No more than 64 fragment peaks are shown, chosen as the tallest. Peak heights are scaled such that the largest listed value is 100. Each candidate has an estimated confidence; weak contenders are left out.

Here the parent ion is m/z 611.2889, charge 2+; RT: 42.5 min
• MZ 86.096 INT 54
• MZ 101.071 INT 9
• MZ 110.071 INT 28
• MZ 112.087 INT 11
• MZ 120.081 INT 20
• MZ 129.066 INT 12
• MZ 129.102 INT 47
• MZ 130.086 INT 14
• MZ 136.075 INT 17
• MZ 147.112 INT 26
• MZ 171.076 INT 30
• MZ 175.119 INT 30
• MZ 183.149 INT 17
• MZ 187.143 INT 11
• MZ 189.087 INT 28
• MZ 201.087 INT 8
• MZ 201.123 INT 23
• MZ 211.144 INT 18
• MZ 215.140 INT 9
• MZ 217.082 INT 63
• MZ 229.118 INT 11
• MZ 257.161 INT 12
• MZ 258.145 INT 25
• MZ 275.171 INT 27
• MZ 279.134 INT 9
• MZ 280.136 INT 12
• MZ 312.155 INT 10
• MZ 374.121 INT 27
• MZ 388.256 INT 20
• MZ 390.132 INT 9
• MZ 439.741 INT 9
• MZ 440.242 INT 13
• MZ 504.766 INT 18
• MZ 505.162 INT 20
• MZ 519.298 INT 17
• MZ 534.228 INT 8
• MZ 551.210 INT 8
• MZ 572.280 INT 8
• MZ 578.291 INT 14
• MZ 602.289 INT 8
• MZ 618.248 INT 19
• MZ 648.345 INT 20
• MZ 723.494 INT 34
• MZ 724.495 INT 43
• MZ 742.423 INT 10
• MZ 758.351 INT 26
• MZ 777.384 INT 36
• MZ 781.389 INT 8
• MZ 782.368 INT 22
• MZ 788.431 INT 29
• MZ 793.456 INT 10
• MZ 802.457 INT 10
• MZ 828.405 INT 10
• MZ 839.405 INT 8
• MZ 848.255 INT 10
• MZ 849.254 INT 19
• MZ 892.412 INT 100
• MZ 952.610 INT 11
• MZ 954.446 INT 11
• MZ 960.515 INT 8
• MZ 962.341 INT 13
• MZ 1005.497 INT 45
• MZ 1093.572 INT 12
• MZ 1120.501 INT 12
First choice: TDIDEEMIQK
Probability: 99%
Close rivals: none
PTMs: none
Formula: C50H84N12O21S
Precursor mass error: +3.1 ppm
Share of listed intensity explained: 48%
Bonds covered: 8 of 9
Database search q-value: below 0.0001
Measured neutral mass: 1220.563 Da
Residues the ladder does not order: T1-D2
Annotated peaks: 86.096 -> L/I immonium, 101.071 -> Q immonium, 129.102 -> y1-H2O, 130.086 -> y1-NH3, 147.112 -> y1, 189.087 -> a2, 217.082 -> b2, 257.161 -> y2-H2O, 258.145 -> y2-NH3, 275.171 -> y2, 312.155 -> b3-H2O, 374.121 -> internal-DEE, 388.256 -> y3, 390.132 -> internal-EEM, 505.162 -> internal-DEEM, 519.298 -> y4, 602.289 -> parent-H2O++, 648.345 -> y5, 777.384 -> y6, 892.412 -> y7, 1005.497 -> y8

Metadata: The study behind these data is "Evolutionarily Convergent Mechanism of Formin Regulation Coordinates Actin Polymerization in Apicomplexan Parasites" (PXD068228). The sample material stems from Toxoplasma gondii ME49. Recorded for this sample: strain: ME49; extract: in-gel tryptic digest. The digesting enzyme was trypsin. These spectra were measured on Orbitrap Eclipse.